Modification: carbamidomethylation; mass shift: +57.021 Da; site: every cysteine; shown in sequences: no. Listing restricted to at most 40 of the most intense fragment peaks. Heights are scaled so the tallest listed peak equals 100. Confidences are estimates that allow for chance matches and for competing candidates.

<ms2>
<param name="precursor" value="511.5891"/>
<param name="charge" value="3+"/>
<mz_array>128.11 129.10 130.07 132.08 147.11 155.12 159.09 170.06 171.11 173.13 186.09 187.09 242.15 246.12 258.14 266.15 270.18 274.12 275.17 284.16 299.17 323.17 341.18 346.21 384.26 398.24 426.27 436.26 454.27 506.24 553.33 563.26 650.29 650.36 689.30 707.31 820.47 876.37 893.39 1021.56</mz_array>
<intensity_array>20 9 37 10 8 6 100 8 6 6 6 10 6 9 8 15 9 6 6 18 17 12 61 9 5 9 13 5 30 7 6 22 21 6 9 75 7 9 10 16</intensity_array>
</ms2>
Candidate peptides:
#1 [Acetyl]-LQGIVSWGSGCAQK: high
Mods: acetylation on the N-terminus; Molecular formula: C66H105N19O21S; Calculated mass: 1531.7453 Da; Explained intensity: 82%; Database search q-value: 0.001; Protein: Serine protease 1 (PRSS1, P00760); Residues: 210-223; Protein's organism: Bos taurus; Residues whose order the peaks leave open: L1-Q2
Marked peaks:
mz,ion
128.11,a1
129.10,y1-H2O
147.11,y1
159.09,imm. W
171.11,int(GI)
186.09,int(QG)
246.12,int(SW-CO)
258.14,y2-NH3
266.15,b2-H2O
270.18,int(GIV)
274.12,int(SW)
275.17,y2
284.16,b2
299.17,int(QGI)
323.17,b3-H2O
341.18,b3
346.21,y3
398.24,int(QGIV)
426.27,a4
436.26,b4-H2O
454.27,b4
506.24,y4
553.33,b5
563.26,y5
650.29,y6
689.30,y7-H2O
707.31,y7
876.37,y8-NH3
893.39,y8

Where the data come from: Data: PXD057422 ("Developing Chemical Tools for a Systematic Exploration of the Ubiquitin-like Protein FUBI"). Species sampled: Homo sapiens. Sample conditions: strain: HEK293T; material: cell lysate pulldown; extract: neutravidin affinity pulldown. Digested with trypsin. The experiment used Orbitrap Exploris 480 as its mass spectrometer. These are deconvoluted peaks, so an ion of higher charge, the precursor included, can appear at its 1+ m/z.